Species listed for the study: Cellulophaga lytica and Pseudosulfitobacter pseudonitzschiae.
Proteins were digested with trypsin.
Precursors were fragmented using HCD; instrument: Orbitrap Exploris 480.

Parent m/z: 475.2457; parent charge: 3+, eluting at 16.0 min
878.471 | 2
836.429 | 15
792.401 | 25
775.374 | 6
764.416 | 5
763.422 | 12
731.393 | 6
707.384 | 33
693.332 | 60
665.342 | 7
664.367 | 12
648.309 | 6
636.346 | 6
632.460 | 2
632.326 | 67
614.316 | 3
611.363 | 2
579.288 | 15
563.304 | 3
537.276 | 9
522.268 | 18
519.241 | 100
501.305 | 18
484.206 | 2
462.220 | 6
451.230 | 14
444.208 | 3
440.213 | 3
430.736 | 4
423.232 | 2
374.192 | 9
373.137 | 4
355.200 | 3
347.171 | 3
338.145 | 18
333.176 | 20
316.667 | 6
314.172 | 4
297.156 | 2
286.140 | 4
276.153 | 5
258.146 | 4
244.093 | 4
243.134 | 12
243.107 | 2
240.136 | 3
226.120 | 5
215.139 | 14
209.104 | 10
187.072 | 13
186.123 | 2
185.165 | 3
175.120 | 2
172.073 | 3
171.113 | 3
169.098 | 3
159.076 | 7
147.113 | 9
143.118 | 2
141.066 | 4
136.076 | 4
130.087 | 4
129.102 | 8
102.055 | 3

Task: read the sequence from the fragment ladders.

The precursor at m/z 475.2457, charge 3+, has a neutral mass of 1422.715 Da.

Reading from the C-terminal end, the y series starts at water plus a proton (19.018):
y1 147.113: +128.095 = K
y2 276.153: +129.040 = E
y3 333.176: +57.023 = G
y4 462.220: +129.044 = E
y5 519.241: +57.021 = G
y6 632.326: +113.085 = L/I
y7 731.393: +99.067 = V
Delta mass, final y ion to intact peptide (MH+): 692.33 = a gap, left open

b series from the N-terminal end, starting value H+ (1.007):
b2 209.104: +208.097 = maybe A + H; order not shown
b3 338.145: +129.041 = E
b4 451.230: +113.085 = L/I
b5 522.268: +71.038 = A
b6 579.288: +57.020 = G
b7 693.332: +114.044 = N
b8 792.401: +99.069 = V

Result: [gap 208.097]ELAGNVLGEGEK, incomplete where a mass is shown. Any L could be I.

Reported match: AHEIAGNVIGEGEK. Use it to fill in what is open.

AH accounts for the 208.097 gap (calc. 208.096).
Total: 1422.710 Da calculated, 1422.715 Da from the precursor.

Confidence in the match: 99%
Labelled peaks:
- imm. E, 102.055
- y1-H2O, 129.102
- y1-NH3, 130.087
- IG-CO internal, 143.118
- y1, 147.113
- GE-CO internal, 159.076
- IG internal, 171.113
- GN internal, 172.073
- GE internal, 187.072
- b2, 209.104
- b4++, 226.120
- AGN internal, 243.107
- GEG internal, 244.093
- y2-H2O, 258.146
- y2, 276.153
- y6++, 316.667
- y3, 333.176
- b3, 338.145
- b7++, 347.171
- GEGE internal, 373.137
- a4, 423.232
- y4-H2O, 444.208
- b4, 451.230
- y4, 462.220
- y5, 519.241
- b5, 522.268
- b11-H2O++, 537.276
- b6, 579.288
- y6-H2O, 614.316
- y6, 632.326
- a7, 665.342
- b7, 693.332
- y7, 731.393
- b8-NH3, 775.374
- b8, 792.401
Probable co-eluting peptide: IEAVQYAR (2+, m/z 475.26): y1 175.120, b2 243.134, b3 314.172, y5 636.346, y6 707.384, y7 836.429